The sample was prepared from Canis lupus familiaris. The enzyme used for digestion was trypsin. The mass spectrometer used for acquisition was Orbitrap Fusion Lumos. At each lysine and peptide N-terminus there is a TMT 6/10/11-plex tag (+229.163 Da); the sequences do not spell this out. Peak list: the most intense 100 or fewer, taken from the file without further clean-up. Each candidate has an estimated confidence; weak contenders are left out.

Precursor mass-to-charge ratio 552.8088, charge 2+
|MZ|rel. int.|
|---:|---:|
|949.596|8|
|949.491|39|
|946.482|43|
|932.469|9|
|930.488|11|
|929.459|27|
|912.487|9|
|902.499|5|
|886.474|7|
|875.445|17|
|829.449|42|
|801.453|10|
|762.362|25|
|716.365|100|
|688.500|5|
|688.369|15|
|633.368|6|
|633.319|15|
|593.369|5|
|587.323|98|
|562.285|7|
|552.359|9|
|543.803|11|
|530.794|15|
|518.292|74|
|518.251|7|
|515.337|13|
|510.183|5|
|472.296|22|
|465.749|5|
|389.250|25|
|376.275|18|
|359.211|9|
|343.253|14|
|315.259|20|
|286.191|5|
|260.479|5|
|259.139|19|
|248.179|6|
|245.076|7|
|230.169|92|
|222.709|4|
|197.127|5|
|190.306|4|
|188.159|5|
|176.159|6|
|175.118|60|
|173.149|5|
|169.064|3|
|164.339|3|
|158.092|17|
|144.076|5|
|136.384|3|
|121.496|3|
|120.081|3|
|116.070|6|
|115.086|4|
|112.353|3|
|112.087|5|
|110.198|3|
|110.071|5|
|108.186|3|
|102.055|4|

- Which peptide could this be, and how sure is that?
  {"LEDELTR": 0.99}

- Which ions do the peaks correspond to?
  imm(E) 102.055, imm(R-NH3) 112.087, y1-NH3 158.092, y1 175.118, whole tag 230.169, int. ED 245.076, y2-NH3 259.139, a1 315.259, b1 343.253, y3 389.250, b2 472.296, y4 518.292, p-H2O^2+ 543.803, b3 587.323, y5 633.319, a4 688.369, b4 716.365, y6 762.362, a5 801.453, b5 829.449, a6 902.499, b6-H2O 912.487, b6 930.488

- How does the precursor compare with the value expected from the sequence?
  We calculate m/z 552.8085, so the error is +0.5 ppm.

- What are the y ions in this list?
  y1, y3, y4, y5 and y6.

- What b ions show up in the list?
  b1, b2, b3, b4, b5 and b6.

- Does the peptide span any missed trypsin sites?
  Missed cleavages: none.